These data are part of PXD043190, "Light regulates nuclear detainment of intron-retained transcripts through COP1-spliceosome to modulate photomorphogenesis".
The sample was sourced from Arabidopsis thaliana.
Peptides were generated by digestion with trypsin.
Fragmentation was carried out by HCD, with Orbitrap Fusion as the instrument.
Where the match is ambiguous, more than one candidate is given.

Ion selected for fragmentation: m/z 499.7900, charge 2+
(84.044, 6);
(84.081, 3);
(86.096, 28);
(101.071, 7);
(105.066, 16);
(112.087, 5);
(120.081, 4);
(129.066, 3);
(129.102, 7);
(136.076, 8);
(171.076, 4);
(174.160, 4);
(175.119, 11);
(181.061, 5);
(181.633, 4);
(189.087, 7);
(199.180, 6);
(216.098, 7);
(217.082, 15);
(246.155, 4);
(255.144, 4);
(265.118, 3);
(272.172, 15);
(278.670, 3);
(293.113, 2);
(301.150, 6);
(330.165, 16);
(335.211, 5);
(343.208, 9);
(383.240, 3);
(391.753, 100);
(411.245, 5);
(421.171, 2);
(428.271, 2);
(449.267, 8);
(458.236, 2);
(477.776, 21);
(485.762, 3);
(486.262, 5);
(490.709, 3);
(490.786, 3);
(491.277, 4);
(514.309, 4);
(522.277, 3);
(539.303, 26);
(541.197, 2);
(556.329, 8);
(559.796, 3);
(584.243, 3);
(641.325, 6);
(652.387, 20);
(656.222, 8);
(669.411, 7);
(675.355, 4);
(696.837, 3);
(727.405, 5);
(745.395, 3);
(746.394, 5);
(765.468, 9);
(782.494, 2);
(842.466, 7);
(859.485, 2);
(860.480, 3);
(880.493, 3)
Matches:
  TDLLQRPR | 0.40
  DTLLQRPR | 0.35
Two adjacent residues could be the other way round.
Ions assigned, taking the likeliest candidate: y6²⁺ at 391.753; Imm-L/I at 86.096; y4-NH3 at 539.303; y5-NH3 at 652.387; b3 at 330.165; b2 at 217.082; y2 at 272.172; y1 at 175.119; y6-NH3 at 765.468; y7²⁺ at 449.267; y4 at 556.329; Imm-Q at 101.071; a2 at 189.087; y5 at 669.411; Imm-Q-NH3 at 84.044; y5²⁺ at 335.211; y3-NH3 at 411.245; Imm-R-NH3 at 112.087; b6 at 727.405; precursor-NH3²⁺ at 491.277; y2-NH3 at 255.144; precursor-H2O²⁺ at 490.786; y7-NH3 at 880.493; y6-NH3²⁺ at 383.240; y4²⁺ at 278.670; y3 at 428.271; y6 at 782.494